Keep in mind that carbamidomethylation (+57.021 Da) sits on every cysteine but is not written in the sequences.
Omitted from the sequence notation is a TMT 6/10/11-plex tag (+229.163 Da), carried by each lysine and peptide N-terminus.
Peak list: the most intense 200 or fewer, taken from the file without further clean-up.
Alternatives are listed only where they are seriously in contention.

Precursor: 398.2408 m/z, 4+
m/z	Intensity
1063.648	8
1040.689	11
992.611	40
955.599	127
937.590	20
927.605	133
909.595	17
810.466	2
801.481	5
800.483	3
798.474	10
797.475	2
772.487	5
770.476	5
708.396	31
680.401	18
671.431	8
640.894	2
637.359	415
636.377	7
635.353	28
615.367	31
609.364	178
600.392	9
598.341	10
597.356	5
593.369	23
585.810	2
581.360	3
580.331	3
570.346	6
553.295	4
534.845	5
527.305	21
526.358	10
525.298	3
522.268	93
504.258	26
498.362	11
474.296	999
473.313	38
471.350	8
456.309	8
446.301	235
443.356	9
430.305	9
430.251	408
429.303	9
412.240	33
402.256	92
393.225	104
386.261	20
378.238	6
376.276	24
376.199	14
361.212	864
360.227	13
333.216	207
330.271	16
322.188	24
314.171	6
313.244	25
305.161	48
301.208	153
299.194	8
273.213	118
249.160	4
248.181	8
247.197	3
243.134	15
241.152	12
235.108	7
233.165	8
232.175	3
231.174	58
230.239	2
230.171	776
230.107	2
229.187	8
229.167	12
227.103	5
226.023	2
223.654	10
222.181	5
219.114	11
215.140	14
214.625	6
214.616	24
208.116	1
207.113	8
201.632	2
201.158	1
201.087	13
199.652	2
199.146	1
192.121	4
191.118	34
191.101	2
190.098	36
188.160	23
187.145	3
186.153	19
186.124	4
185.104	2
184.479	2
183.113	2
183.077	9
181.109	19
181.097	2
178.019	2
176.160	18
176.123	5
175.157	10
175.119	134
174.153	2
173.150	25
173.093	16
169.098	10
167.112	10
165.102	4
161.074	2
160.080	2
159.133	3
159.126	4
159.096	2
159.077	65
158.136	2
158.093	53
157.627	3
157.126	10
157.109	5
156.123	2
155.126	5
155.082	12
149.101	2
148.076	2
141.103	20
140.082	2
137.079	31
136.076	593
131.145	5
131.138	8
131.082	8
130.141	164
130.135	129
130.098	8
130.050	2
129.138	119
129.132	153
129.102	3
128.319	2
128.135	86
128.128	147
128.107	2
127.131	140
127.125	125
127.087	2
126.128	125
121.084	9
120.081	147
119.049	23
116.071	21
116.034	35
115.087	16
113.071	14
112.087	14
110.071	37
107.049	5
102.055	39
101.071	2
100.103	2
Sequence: AEPAKIEAFR [high, 99%]
Formula: C67[13C]8H122N16[15N]2O19
Calculated monoisotopic mass: 1588.9343 Da
Mass error: -0.1 ppm
Share of listed intensity explained: 46%
Protein match: Phosphoglycerate kinase 1 (PGK1, P00558)
Protein's organism: Homo sapiens
Observed mass: 1588.934 Da
Residues whose order the peaks leave open: none
Interpreted peaks:
175.119  y(1) +R
322.188  y(2) +F
393.225  y(3) +A
522.268  y(4) +E
635.353  y(5) +I
992.611  y(6) +K
1063.648  y(7) +A
301.208  b(1) +A
430.251  b(2) +E
527.305  b(3) +P
598.341  b(4) +A
955.599  b(5) +K
534.845  b(6)^2 +I
157.109  y(1)-H2O
158.093  y(1)-NH3
305.161  y(2)-NH3
376.199  y(3)-NH3
504.258  y(4)-H2O
412.240  b(2)-H2O
580.331  b(4)-H2O
937.590  b(5)-H2O
273.213  a(1)
402.256  a(2)
570.346  a(4)
927.605  a(5)
314.171  int IEA
526.358  int PAK
600.392  int KIE
671.431  int AKIE
102.055  imm E
112.087  imm R-NH3
120.081  imm F
230.171  tag ion
126.128  reporter ion
127.125  reporter ion
127.131  reporter ion
128.128  reporter ion
128.135  reporter ion
129.132  reporter ion
129.138  reporter ion
130.135  reporter ion
130.141  reporter ion
131.138  reporter ion
131.145  reporter ion
121.084  imm F iso1
159.096  y(1)-NH3 iso1
176.123  y(1) iso1
231.174  tag ion iso1
232.175  tag ion iso2

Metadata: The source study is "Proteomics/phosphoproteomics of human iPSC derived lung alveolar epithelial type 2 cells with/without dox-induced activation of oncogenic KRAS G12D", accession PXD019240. The sample was obtained from Homo sapiens. Sample details: strain: iPSC line with NKX2-1 GFP and SFTPC tdTomato reporters; material: iPSC-derived alveolar epithelial type 2 cells; genotype: doxycycline-inducible KRAS G12D in AAVS1; extract: whole proteome; tmt mix: doxycycline vs vehicle. Proteins were cut into peptides with trypsin. The measurements were made on Q Exactive HF-X. Where isotope peaks gave a fragment's charge, it was converted to its singly charged m/z.